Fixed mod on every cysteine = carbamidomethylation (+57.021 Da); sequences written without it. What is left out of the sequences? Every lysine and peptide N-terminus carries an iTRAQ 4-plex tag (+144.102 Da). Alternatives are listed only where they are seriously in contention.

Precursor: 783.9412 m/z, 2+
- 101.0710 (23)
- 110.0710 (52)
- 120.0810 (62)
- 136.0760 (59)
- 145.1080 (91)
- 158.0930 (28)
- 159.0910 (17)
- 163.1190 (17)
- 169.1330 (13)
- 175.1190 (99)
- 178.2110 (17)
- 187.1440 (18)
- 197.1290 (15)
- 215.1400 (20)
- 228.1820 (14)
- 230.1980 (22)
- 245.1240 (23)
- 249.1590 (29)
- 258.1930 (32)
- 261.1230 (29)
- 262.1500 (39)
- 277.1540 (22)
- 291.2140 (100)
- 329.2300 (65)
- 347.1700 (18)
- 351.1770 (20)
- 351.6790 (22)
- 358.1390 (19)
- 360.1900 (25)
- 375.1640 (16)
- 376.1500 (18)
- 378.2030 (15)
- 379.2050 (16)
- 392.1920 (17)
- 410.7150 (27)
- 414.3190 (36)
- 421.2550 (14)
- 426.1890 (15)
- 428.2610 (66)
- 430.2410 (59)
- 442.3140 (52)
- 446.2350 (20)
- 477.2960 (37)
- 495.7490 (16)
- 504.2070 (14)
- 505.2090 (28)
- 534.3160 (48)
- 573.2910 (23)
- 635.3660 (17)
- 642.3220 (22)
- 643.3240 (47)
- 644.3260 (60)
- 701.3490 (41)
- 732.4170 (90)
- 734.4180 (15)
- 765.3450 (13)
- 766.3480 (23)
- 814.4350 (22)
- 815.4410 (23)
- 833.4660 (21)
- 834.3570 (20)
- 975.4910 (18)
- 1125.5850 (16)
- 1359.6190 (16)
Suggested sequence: IALYETPTGWK
Confidence: secure
Other candidates: none
PTMs: only the fixed ones | Bond coverage: 9 of 10 | Observed mass: 1565.868 Da | Residues the ladder does not order: Y4-E5
Peaks accounted for:
| m/z | ion |
|---|---|
| 136.0760 | Imm-Y |
| 145.1080 | whole tag |
| 159.0910 | Imm-W |
| 230.1980 | a1 |
| 258.1930 | b1 |
| 291.2140 | y1 |
| 329.2300 | b2 |
| 414.3190 | a3 |
| 442.3140 | b3 |
| 477.2960 | y2 |
| 534.3160 | y3 |
| 635.3660 | y4 |
| 732.4170 | y5 |
| 734.4180 | b5 |
| 833.4660 | y6 |
| 1125.5850 | y8 |

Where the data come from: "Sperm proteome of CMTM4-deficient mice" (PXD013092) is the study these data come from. organism=Mus musculus. Experimental condition: material: sperm; itraq mix: Cmtm4 knockout and wild type. Cleavage enzyme: trypsin. Acquisition was done on Q Exactive.